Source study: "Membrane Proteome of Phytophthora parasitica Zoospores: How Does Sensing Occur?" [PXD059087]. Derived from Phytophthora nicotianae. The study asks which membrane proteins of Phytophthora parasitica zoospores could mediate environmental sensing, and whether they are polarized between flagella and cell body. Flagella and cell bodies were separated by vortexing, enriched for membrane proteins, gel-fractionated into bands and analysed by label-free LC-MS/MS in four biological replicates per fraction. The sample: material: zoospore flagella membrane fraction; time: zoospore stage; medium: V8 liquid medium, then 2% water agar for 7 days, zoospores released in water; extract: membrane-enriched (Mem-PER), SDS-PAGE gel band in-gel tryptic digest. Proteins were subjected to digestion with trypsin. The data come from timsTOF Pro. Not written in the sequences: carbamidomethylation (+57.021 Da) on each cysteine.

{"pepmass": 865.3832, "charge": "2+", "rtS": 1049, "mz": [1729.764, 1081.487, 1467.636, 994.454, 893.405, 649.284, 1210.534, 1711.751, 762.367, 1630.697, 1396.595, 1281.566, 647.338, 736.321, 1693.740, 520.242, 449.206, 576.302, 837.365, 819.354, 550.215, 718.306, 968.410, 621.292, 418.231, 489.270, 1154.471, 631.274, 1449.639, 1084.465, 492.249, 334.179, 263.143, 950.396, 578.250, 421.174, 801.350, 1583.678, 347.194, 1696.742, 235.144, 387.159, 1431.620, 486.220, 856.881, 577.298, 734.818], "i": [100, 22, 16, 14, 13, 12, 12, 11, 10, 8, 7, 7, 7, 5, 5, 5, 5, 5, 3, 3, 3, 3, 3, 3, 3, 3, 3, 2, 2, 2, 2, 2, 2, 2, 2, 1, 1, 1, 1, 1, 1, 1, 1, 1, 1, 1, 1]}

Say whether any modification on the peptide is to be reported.
None to report.

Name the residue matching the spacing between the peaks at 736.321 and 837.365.
It works out to 101.044, which fits threonine (T) (residue mass 101.048).

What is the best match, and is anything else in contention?
VYADAESTMDASAAEAK
P(correct): 99%
Other contenders: n/a

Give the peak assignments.
precursor = 1729.764 | y11 = 1081.487 | y15 = 1467.636 | y10 = 994.454 | y9 = 893.405 | b6 = 649.284 | y12 = 1210.534 | y8 = 762.367 | y16 = 1630.697 | y14 = 1396.595 | y13 = 1281.566 | y7 = 647.338 | b7 = 736.321 | b5 = 520.242 | b4 = 449.206 | y6 = 576.302 | b8 = 837.365 | b8-H2O = 819.354 | b7-H2O = 718.306 | b9 = 968.410 | a6 = 621.292 | y4 = 418.231 | y5 = 489.270 | b11 = 1154.471 | b6-H2O = 631.274 | a5 = 492.249 | b3 = 334.179 | b2 = 263.143 | b9-H2O = 950.396 | int. YADA = 421.174 | y3 = 347.194 | a2 = 235.144 | precursor-NH3²⁺ = 856.881

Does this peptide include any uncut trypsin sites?
None present.

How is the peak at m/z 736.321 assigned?
Ion: b7. m/z: 736.321. Corresponds to the first 7 residues (VYADAES), charge 1+.

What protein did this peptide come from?
Uncharacterized protein (L914_16212, W2MLH1), residues 187 to 203; number of other genes with the same peptide: 3.

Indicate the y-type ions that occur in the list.
y3, y4, y5, y6, y7, y8, y9, y10, y11, y12, y13, y14, y15 and y16.